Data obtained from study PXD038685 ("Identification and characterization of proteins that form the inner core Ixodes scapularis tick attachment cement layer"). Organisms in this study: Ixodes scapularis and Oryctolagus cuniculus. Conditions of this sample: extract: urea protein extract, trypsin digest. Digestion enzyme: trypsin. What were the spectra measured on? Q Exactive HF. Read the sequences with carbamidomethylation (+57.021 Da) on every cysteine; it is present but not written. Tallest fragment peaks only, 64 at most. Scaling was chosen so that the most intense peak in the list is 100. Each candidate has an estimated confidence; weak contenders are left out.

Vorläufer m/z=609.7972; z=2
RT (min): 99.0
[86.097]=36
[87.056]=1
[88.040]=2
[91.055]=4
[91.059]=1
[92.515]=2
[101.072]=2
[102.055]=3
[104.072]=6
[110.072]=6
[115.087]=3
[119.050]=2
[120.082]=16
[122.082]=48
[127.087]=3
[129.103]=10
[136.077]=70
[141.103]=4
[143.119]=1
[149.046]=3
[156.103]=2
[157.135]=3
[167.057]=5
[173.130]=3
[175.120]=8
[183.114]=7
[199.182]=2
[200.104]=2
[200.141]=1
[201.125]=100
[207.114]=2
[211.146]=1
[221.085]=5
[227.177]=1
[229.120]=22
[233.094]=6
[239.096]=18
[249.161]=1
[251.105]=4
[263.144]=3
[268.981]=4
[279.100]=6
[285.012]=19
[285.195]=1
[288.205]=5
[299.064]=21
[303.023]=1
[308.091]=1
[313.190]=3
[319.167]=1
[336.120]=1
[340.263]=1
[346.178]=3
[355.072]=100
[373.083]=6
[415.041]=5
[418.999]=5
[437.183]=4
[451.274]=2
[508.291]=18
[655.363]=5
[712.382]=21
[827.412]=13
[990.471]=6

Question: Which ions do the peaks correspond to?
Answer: 175.120 = y1, 288.205 = y2, 451.274 = y3, 508.291 = y4, 655.363 = y5, 712.382 = y6, 827.412 = y7, 990.471 = y8, 229.120 = b2, 88.040 = a1, 201.125 = a2, 251.105 = int(YD-CO), 279.100 = int(YD), 336.120 = int(YDG), 86.097 = immonium L/I, 120.082 = immonium F, 136.077 = immonium Y

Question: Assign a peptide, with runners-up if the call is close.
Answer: DLYDGFGYLR
Est. probability: 0.99

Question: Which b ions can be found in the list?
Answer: b2.